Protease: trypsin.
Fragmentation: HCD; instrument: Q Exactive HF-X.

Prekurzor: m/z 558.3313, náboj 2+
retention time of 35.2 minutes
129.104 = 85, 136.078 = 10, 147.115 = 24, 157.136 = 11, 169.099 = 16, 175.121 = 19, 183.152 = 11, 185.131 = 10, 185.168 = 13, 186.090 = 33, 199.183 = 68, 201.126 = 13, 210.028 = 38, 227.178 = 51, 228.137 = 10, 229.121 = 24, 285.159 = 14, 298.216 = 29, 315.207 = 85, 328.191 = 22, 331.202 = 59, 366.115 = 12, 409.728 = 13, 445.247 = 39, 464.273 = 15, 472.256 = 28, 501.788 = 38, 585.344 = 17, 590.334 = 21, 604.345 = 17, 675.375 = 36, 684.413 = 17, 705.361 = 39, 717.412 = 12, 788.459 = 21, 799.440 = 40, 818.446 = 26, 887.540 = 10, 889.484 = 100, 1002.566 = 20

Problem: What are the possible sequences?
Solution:
1. ILALDTEKGR	secure, 99%

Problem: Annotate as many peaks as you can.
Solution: {"y1": 175.12, "y5": 590.33, "y6": 705.36, "y7": 818.45, "y7 2+": 409.73, "y8": 889.48, "y8 2+": 445.25, "y9": 1002.57, "y9 2+": 501.79, "b2": 227.18, "b3": 298.22, "y4-NH3": 472.26, "a2": 199.18, "LA-CO internal": 157.14, "LA internal": 185.13, "LD-CO internal": 201.13, "LD internal": 229.12}

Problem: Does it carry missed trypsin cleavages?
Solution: 1, located after K8.